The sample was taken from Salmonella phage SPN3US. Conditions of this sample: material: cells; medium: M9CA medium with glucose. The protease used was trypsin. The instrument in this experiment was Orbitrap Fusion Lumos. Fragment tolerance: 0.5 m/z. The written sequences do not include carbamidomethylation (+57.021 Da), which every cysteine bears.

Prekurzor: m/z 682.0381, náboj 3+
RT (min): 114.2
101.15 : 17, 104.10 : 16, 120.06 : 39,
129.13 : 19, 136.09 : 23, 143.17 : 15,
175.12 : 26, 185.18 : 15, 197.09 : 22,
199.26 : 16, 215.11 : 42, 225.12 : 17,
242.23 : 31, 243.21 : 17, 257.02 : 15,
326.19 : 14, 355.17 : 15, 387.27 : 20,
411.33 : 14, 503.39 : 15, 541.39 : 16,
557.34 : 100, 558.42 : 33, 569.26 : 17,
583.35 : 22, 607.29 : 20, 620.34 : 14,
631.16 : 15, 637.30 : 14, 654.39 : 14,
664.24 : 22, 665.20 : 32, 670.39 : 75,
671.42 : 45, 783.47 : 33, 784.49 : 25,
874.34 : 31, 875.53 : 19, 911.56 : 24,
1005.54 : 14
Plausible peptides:
1) AAVLM(ox)EDQMQQLIGLLVR	65%
2) AAVLMEDQM(ox)QQLIGLLVR	30%
The peaks do not settle the modification site.
Measured neutral mass: 2043.092 Da
Peak identities (best match): 557.34 = y5 | 670.39 = y6 | 783.47 = y7 | 558.42 = y5 isotope | 242.23 = b3 | 874.34 = b8 | 175.12 = y1 | 911.56 = y8 | 387.27 = y3 | 875.53 = b8 isotope | 104.10 = imm. M | 143.17 = b2 | 631.16 = b11++ or b6 | 503.39 = b9++ | 355.17 = b4 | 1005.54 = b9